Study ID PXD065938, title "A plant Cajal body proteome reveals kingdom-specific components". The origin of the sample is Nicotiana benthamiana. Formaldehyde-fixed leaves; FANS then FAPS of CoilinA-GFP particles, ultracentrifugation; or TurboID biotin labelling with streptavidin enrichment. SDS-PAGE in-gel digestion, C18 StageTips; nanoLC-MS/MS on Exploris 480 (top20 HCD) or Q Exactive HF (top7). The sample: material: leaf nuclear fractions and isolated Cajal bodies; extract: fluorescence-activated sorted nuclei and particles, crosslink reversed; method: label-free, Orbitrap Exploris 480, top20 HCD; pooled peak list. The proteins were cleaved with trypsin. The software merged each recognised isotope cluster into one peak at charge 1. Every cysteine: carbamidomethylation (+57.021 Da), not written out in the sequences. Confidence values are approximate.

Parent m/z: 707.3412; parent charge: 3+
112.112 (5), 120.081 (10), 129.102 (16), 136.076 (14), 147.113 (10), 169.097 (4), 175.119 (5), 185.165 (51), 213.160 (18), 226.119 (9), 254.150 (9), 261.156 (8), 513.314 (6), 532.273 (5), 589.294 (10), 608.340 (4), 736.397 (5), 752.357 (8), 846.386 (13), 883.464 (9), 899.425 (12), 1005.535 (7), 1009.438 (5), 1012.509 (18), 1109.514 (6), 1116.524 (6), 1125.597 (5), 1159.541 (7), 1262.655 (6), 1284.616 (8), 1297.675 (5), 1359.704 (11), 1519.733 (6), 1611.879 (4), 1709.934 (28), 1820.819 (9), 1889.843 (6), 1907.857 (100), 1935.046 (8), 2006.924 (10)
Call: LVSEGDCPHLLFYGPSGSGK
Reliability: firm
Close rivals: none
Modifications: only the fixed ones
Molecular formula: C94H142N24O30S
Calculated monoisotopic mass: 2119.0044 Da
Precursor mass error: -1.3 ppm
Intensity explained: 67%
Cleavages seen: 13 of 19
Stretches of unproven order: E4-D6, P15-G19
Assigned peaks: 147.113 is y1 +K; 532.273 is y6; 589.294 is y7 +G; 752.357 is y8 +Y; 899.425 is y9 +F; 1012.509 is y10 +L; 1125.597 is y11 +L; 1262.655 is y12 +H; 1359.704 is y13 +P; 1519.733 is y14 +C; 1820.819 is y17 +EGD; 1907.857 is y18 +S; 2006.924 is y19 +V; 213.160 is b2 +LV; 129.102 is y1-H2O; 1889.843 is y18-H2O; 185.165 is a2; 120.081 is imm F; 136.076 is imm Y